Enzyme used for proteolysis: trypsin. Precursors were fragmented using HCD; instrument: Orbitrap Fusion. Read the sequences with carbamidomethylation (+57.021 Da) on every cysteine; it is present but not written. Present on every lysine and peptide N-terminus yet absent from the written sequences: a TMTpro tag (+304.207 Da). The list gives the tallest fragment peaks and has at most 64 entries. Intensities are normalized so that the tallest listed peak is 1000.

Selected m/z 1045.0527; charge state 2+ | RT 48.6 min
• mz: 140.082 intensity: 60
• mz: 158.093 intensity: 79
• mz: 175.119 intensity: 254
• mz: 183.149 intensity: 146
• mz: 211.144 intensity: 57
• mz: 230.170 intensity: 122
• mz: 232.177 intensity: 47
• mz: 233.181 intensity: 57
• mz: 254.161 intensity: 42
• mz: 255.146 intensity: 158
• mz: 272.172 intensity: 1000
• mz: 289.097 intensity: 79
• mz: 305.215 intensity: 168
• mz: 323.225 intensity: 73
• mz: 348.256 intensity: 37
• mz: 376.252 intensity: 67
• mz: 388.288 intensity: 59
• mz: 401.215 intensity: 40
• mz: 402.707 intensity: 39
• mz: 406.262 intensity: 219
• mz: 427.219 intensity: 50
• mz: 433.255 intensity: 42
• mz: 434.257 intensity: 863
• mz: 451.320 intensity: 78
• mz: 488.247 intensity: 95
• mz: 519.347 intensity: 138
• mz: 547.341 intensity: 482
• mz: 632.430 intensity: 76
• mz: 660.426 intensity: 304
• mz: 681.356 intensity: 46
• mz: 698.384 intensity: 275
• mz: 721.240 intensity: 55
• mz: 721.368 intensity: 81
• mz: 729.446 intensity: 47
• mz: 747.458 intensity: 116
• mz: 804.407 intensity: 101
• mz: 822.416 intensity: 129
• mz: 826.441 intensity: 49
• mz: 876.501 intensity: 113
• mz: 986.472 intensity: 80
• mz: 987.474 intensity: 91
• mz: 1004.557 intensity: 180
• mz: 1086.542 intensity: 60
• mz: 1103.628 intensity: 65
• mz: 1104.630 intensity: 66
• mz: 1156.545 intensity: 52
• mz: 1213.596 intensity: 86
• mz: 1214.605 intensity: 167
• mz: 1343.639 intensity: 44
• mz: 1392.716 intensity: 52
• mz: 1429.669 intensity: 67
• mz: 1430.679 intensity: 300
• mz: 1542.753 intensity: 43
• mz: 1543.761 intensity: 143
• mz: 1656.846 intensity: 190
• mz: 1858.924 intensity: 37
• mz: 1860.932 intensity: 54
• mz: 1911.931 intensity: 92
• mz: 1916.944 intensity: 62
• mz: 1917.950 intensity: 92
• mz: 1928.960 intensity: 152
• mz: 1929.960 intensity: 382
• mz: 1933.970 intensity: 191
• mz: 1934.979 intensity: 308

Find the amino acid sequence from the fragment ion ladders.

The precursor at m/z 1045.0527, charge 2+, has a neutral mass of 2088.091 Da.

y ladder, read from the C-terminal end, beginning with water plus a proton (19.018):
y1 175.119: +156.101 = R
y2 272.172: +97.053 = P
y3 401.215: +129.043 = E
y4 488.247: +87.032 = S
y6 698.384: +210.137 = a gap consistent with L/I + P
y7 826.441: +128.057 = Q
y8 986.472: +160.031 = C(+57.02)
y10 1213.596: +227.124 = a gap consistent with A + R, or L/I + N, or Q + V
y12 1429.669: +216.073 = a gap consistent with D + T, or E + S
y13 1542.753: +113.084 = L/I
Gap between the last y ion and the whole peptide (MH+): 546.35 = a gap consistent with E + L/I, after taking off the terminal +304.21

b ladder as read from the N-terminus, with a proton (1.007) as the base:
b1 434.257: +433.250 = E with the terminal +304.21
b2 547.341: +113.084 = L/I
b3 660.426: +113.085 = L/I
b4 747.458: +87.032 = S
b5 876.501: +129.043 = E
b6 1004.557: +128.056 = Q
b7 1103.628: +99.071 = V

Reading, N- to C-terminus: ELLSEQVCQ(210.137 Da)SEPR (unresolved stretches are given as masses). Read L as L or I.

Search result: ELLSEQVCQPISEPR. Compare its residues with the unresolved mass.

PI accounts for the 210.137 gap (calc. 210.137).
Peptide mass: 2088.085 Da (calculated).

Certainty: 0.99
Peak identities:
ion	m/z
y1	175.119
y2	272.172
y3	401.215
y4	488.247
y6	698.384
y7	826.441
y8	986.472
y10	1213.596
y12	1429.669
y13	1542.753
b1	434.257
b2	547.341
b3	660.426
b4	747.458
b5	876.501
b6	1004.557
b7	1103.628
y1-NH3	158.093
y2-H2O	254.161
y2-NH3	255.146
y6-NH3	681.356
b4-H2O	729.446
a1	406.262
a2	519.347
a3	632.430
internal PI-CO	183.149
internal PI	211.144
internal CQ	289.097
internal PISE	427.219
whole tag	305.215
y8 13C	987.474
b7 13C	1104.630